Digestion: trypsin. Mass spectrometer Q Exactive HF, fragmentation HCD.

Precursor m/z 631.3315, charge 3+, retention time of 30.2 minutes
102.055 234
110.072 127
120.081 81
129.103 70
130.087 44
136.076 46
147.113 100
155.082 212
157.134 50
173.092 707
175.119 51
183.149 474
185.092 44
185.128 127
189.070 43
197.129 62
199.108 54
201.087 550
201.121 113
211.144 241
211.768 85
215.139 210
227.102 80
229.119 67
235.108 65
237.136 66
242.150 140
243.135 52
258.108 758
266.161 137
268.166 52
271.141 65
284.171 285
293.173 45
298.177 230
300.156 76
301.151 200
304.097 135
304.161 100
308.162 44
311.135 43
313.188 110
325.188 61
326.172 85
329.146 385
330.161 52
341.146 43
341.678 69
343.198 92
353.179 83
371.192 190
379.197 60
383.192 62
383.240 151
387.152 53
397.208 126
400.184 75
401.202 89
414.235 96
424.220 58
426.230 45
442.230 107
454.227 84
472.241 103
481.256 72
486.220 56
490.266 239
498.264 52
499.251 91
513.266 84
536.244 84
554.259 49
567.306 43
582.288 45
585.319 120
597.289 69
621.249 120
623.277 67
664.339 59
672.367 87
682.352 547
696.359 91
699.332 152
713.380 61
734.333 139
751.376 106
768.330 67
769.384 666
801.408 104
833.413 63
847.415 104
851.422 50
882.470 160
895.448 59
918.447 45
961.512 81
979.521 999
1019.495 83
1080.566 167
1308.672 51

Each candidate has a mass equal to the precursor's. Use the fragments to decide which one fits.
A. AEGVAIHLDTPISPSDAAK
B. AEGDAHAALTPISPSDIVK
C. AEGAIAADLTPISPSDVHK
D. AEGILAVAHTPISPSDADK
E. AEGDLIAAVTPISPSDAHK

Final answer: C, AEGAIAADLTPISPSDVHK. Looking at matched b and y ions, we get 3 for A, 3 for B, 18 for C, 4 for D and 5 for E.

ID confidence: 99%
Fragment assignments:
102.055: Imm-E
110.072: Imm-H
129.103: y1-H2O+
130.087: y1-NH3+
147.113: y1+
157.134: internal AI-CO
173.092: a2+
183.149: internal PI-CO
185.092: internal SP
185.128: internal AI
197.129: internal LT-H2O
199.108: internal TP
201.087: b2+
201.121: internal IS
211.144: internal PI
215.139: internal LT
229.119: internal DL
237.136: internal VH
242.150: internal GAI
258.108: b3+
266.161: y2-H2O+
284.171: y2+
298.177: internal PIS
300.156: internal ADL
301.151: a4+
311.135: b4-H2O+
313.188: internal GAIA
329.146: b4+
341.678: y6++
371.192: internal EGAI
383.240: y3+
387.152: internal SPSD
401.202: internal ADLT
414.235: a5+
424.220: b5-H2O+
442.230: b5+
481.256: y9-H2O++
490.266: y9++
498.264: y4+
513.266: b6+
536.244: internal PSDVH
597.289: internal PISPSD
664.339: y6-H2O+
682.352: y6+
699.332: b8+
751.376: y7-H2O+
769.384: y7+
882.470: y8+
895.448: b10-H2O+
961.512: y9-H2O+
979.521: y9+
1080.566: y10+
1308.672: y12+